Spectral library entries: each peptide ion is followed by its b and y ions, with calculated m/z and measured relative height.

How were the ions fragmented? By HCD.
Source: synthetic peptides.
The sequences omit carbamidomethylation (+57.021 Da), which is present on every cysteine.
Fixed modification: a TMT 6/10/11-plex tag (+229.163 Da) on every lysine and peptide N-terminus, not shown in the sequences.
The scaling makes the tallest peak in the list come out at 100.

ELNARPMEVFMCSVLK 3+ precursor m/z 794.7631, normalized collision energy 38
	359.213=29 (b1)
	376.276=71 (y1)
	407.243=23 (b5^2)
	472.297=18 (b2)
	489.360=64 (y2)
	585.811=36 (b8^2)
	586.340=23 (b3)
	588.428=20 (y3)
	635.345=20 (b9^2)
	657.377=9 (b4)
	675.460=39 (y4)
	708.879=32 (b10^2)
	774.399=20 (b11^2)
	835.491=36 (y5)
	854.415=20 (b12^2)
	897.931=36 (b13^2)
	947.465=16 (b14^2)
	966.531=25 (y6)
	1004.007=18 (b15^2)
	1012.538=14 (y15^2)
	1113.600=100 (y7)
	1212.668=9 (y8)
	1569.804=11 (y11)

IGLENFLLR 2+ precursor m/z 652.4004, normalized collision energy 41
	175.119=100 (y1)
	288.203=11 (y2)
	343.254=25 (b1)
	400.276=23 (b2)
	401.287=10 (y3)
	452.766=1 (y7^2)
	513.360=30 (b3)
	548.355=8 (y4)
	642.402=42 (b4)
	662.398=25 (y5)
	756.445=94 (b5)
	791.441=6 (y6)
	903.514=45 (b6)
	904.525=28 (y7)
	961.547=37 (y8)
	1016.598=14 (b7)

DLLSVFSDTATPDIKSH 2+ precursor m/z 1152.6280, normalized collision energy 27
	156.077=6 (y1)
	345.197=20 (b1)
	458.281=18 (b2)
	571.365=47 (b3)
	600.367=20 (y3)
	658.397=29 (b4)
	713.451=56 (y4)
	757.466=61 (b5)
	904.534=43 (b6)
	925.530=100 (y6)
	980.533=8 (y16^2)
	991.566=17 (b7)
	1026.578=71 (y7)
	1031.577=48 (b15^2)
	1075.093=80 (b16^2)
	1097.615=17 (y8)
	1106.593=69 (b8)
	1198.663=54 (y9)
	1207.641=13 (b9)
	1278.678=23 (b10)
	1313.690=14 (y10)
	1379.726=42 (b11)
	1400.722=24 (y11)
	1547.790=34 (y12)
	1591.805=17 (b13)
	1704.889=9 (b14)
	1733.891=9 (y14)

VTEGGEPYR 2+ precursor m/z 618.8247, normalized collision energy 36
	175.119=39 (y1)
	329.239=31 (b1)
	338.182=1 (y2)
	430.286=10 (b2)
	435.235=73 (y3)
	559.329=19 (b3)
	616.350=9 (b4)
	621.299=3 (y5)
	673.372=21 (b5)
	678.321=31 (y6)
	802.414=100 (b6)
	807.363=9 (y7)
	899.467=7 (b7)
	908.411=44 (y8)
	1062.531=14 (b8)

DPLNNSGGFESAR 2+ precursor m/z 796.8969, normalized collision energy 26
	333.188=12 (y3)
	345.197=100 (b1)
	624.802=12 (y12^2)
	1248.597=100 (y12)
	1260.606=12 (b10)

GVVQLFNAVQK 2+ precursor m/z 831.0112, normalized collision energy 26
	376.276=100 (y1)
	386.260=100 (b2)
	485.328=100 (b3)
	504.334=100 (y2)
	613.387=100 (b4)
	726.471=100 (b5)
	935.551=100 (y6)

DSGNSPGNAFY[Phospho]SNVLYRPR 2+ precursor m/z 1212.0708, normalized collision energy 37
	175.119=21 (y1)
	272.172=100 (y2)
	345.197=70 (b1)
	428.273=11 (y3)
	432.229=19 (b2)
	489.251=28 (b3)
	591.336=12 (y4)
	603.294=79 (b4)
	690.326=77 (b5)
	704.420=20 (y5)
	803.489=9 (y6)
	844.400=9 (b7)
	867.412=13 (y14^2)
	917.532=8 (y7)
	958.443=32 (b8)
	1029.480=17 (b9)
	1039.976=31 (y18^2)
	1076.489=10 (b17^2)
	1176.548=17 (b10)
	1636.763=17 (y13)
	1733.816=9 (y14)

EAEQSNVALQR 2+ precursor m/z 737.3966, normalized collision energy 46
	175.119=100 (y1)
	303.178=18 (y2)
	359.213=80 (b1)
	416.262=12 (y3)
	430.250=54 (b2)
	487.299=18 (y4)
	558.294=5 (y10^2)
	559.292=94 (b3)
	586.367=10 (y5)
	687.351=56 (b4)
	700.410=6 (y6)
	774.383=41 (b5)
	787.442=9 (y7)
	888.426=77 (b6)
	915.501=12 (y8)
	987.494=15 (b7)
	1044.543=5 (y9)
	1058.532=8 (b8)
	1115.580=14 (y10)

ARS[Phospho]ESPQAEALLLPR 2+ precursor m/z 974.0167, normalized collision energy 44
	175.119=100 (y1)
	272.172=99 (y2)
	301.207=69 (b1)
	385.256=23 (y3)
	457.308=36 (b2)
	498.340=13 (y4)
	568.769=13 (b8^2)
	611.424=10 (y5)
	633.290=23 (b9^2)
	662.367=9 (y12^2)
	668.808=16 (b10^2)
	682.461=50 (y6)
	1107.652=26 (y10)
	1194.684=19 (y11)
	1323.727=24 (y12)

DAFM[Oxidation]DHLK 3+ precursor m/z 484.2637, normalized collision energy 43
	313.713=16 (y3^2)
	345.197=35 (b1)
	371.226=2 (y4^2)
	376.276=100 (y1)
	416.234=52 (b2)
	481.716=1 (b6^2)
	489.360=77 (y2)
	563.303=38 (b3)
	626.419=8 (y3)
	710.338=2 (b4)
	741.446=3 (y4)
	825.365=4 (b5)

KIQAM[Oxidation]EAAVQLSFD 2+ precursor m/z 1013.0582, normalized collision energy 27
	281.113=10 (y2)
	368.145=3 (y3)
	481.229=4 (y4)
	587.428=7 (b1)
	609.288=12 (y5)
	623.865=20 (b7^2)
	659.384=54 (b8^2)
	700.512=3 (b2)
	708.918=63 (b9^2)
	772.947=100 (b10^2)
	828.571=5 (b3)
	829.489=46 (b11^2)
	873.005=38 (b12^2)
	899.608=5 (b4)
	1046.643=2 (b5)
	1175.686=2 (b6)
	1246.723=5 (b7)
	1317.760=9 (b8)
	1416.828=13 (b9)
	1544.887=3 (b10)

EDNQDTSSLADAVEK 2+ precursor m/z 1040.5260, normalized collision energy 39
	359.213=50 (b1)
	376.276=100 (y1)
	474.240=100 (b2)
	505.318=60 (y2)
	588.283=29 (b3)
	604.387=37 (y3)
	675.424=88 (y4)
	716.341=21 (b4)
	790.451=26 (y5)
	831.368=98 (b5)
	861.488=23 (y6)
	932.416=22 (b6)
	974.572=12 (y7)
	1019.448=22 (b7)
	1061.604=18 (y8)
	1106.480=30 (b8)
	1249.684=15 (y10)
	1290.601=12 (b10)
	1405.628=35 (b11)
	1476.665=11 (b12)

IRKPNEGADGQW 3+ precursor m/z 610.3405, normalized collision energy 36
	205.097=24 (y1)
	250.181=1 (b2^2)
	343.254=2 (b1)
	428.810=6 (b3^2)
	499.355=2 (b2)
	534.358=6 (b5^2)
	598.879=15 (b6^2)
	627.390=10 (b7^2)
	662.909=13 (b8^2)
	720.422=100 (b9^2)
	748.933=71 (b10^2)
	812.962=60 (b11^2)
	1439.837=5 (b9)
	1496.859=2 (b10)

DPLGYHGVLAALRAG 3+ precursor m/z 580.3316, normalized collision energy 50
	147.076=2 (y2)
	303.178=5 (y3)
	345.197=100 (b1)
	414.259=2 (y9^2)
	416.262=4 (y4)
	442.250=25 (b2)
	456.742=6 (b6^2)
	485.253=10 (b7^2)
	487.299=6 (y5)
	534.787=1 (b8^2)
	555.334=22 (b3)
	558.336=12 (y6)
	612.355=67 (b4)
	671.420=12 (y7)
	770.488=5 (y8)
	775.419=26 (b5)
	827.510=16 (y9)
	964.569=2 (y10)